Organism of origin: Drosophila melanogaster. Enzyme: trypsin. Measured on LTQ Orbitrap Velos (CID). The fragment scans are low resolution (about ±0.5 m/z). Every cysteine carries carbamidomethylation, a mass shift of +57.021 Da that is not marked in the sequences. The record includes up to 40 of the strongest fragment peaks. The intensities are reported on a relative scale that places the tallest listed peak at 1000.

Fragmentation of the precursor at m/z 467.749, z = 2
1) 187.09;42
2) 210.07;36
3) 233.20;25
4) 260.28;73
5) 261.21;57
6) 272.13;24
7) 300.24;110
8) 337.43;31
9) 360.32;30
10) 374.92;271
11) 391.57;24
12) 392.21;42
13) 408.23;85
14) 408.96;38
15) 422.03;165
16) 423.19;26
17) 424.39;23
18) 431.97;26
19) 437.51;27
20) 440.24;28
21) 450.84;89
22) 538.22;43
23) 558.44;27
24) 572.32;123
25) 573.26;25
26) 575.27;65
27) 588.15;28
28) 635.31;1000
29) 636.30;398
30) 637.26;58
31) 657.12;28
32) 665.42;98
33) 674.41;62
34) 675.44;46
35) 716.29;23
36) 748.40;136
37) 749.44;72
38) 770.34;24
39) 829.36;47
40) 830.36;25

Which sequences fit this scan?
  SVLMEDLK	very likely, 95%

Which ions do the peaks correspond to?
{"b2": 187.09, "y2": 260.28, "a3": 272.13, "b3": 300.24, "y6(2+)": 374.92, "y5": 635.31, "y5+i": 636.30, "y6": 748.40, "y6+i": 749.44, "b7-H2O": 770.34, "y7-H2O": 829.36}

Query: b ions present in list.
b2 and b3.

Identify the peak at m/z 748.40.
The m/z 748.40 peak is y6, meaning the last 6 residues (LMEDLK), charge 1+.

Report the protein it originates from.
Intermembrane lipid transfer protein Vps13D (Vps13D, Q9VU08), residues 1508 to 1515.

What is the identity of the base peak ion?
The peak at m/z 635.31 is the ion y5, which here means the last 5 residues (MEDLK), charge 1+.